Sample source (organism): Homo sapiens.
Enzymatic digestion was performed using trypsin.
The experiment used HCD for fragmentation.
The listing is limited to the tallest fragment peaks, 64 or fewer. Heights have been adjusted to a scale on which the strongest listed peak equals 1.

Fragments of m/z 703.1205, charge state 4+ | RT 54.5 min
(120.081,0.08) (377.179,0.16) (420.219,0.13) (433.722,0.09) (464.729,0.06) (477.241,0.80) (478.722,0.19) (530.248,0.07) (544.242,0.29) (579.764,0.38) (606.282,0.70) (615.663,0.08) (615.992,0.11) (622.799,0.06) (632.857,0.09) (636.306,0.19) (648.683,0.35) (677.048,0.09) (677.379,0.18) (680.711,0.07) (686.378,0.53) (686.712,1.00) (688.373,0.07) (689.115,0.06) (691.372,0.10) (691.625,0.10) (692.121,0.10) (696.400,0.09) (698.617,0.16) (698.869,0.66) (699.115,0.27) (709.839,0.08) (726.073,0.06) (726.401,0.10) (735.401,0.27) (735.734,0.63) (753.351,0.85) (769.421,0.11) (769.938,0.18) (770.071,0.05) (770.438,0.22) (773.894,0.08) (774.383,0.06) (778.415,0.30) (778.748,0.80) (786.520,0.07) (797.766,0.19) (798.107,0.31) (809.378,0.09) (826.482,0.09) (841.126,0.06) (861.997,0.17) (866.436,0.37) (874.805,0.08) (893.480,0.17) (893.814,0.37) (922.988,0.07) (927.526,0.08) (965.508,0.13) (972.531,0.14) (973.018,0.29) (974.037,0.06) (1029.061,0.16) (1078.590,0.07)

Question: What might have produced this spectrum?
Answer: MGTEPRHFMAIFKGKLVIFEGGTSR
Confidence in the match: 0.99
Competing matches: none close

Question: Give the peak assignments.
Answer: 420.22 [y(4)], 477.24 [y(5)], 606.28 [y(6)], 753.35 [y(7)], 377.18 [y(7)++], 866.44 [y(8)], 433.72 [y(8)++], 965.51 [y(9)], 1078.59 [y(10)], 696.40 [y(13)++], 769.94 [y(14)++], 826.48 [y(15)++], 862.00 [y(16)++], 927.53 [y(17)++], 797.77 [y(21)+++], 893.48 [y(24)+++], 809.38 [b(7)], 478.72 [b(8)++], 544.24 [b(9)++], 579.76 [b(10)++], 636.31 [b(11)++], 709.84 [b(12)++], 773.89 [b(13)++], 922.99 [b(16)++], 615.66 [b(16)+++], 972.53 [b(17)++], 648.68 [b(17)+++], 1029.06 [b(18)++], 686.38 [b(18)+++], 735.40 [b(19)+++], 778.42 [b(20)+++], 698.62 [parent-H2O++++], 698.87 [parent-NH3++++], 120.08 [imm. F], 615.99 [b(16)+++ isotope], 686.71 [b(18)+++ isotope], 699.12 [parent-NH3++++ isotope], 735.73 [b(19)+++ isotope], 770.44 [y(14)++ isotope], 778.75 [b(20)+++ isotope], 798.11 [y(21)+++ isotope], 893.81 [y(24)+++ isotope]

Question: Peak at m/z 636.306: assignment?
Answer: The signal at m/z 636.306 corresponds to b(11)++, namely the first 11 residues (MGTEPRHFMAI), charge 2+.

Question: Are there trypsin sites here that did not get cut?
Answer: 3, namely after R6, K13 and K15.

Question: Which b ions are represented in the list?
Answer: b7, b8, b9, b10, b11, b12, b13, b16, b17, b18, b19 and b20.